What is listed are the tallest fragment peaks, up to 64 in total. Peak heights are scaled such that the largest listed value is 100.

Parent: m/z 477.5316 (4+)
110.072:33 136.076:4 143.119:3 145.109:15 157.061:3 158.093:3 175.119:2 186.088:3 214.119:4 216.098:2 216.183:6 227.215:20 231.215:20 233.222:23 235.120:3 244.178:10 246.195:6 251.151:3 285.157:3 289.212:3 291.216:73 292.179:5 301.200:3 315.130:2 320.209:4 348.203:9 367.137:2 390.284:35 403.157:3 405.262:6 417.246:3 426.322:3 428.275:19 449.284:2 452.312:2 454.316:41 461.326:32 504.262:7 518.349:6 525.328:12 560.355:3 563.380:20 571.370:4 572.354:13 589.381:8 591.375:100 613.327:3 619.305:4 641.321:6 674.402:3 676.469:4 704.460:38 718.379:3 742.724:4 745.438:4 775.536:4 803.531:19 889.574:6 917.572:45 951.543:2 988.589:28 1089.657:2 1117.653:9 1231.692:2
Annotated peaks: 291.22 y1; 390.28 y2; 461.33 y3; 589.38 y4; 244.18 b1; 454.32 b3; 591.38 b4; 704.46 b5; 803.53 b6; 917.57 b7; 1117.65 b9; 1231.69 b10; 571.37 y4-H2O; 572.35 y4-NH3; 216.18 a1; 426.32 a3; 563.38 a4; 676.47 a5; 775.54 a6; 889.57 a7; 1089.66 a9; 158.09 internal NA-CO; 186.09 internal NA; 214.12 internal VN; 216.10 internal SQ; 251.15 internal LH; 285.16 internal VNA; 315.13 internal NAE; 348.20 internal PLH; 560.36 internal PLHIV; 674.40 internal PLHIVN; 110.07 imm H; 145.11 tag ion
First choice: [iTRAQ4plex]-VPLHIVNAENSQAVK[iTRAQ4plex] (99%)
Mass error: +4.9 ppm
Matched intensity: 72%
Bonds covered: 12 of 14
Protein's organism: Neisseria gonorrhoeae
Precursor neutral mass: 1906.097 Da

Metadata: Sample species: Neisseria gonorrhoeae. Sample details: material: cells; medium: GC agar; time: 20 h growth; extract: whole-cell lysate, tryptic peptides; itraq channels: reference strain ATCC 49226 (114) and three cephalosporin-resistant clinical isolates (115, 116, 117). Digestion protease: trypsin. Data acquired on Q Exactive.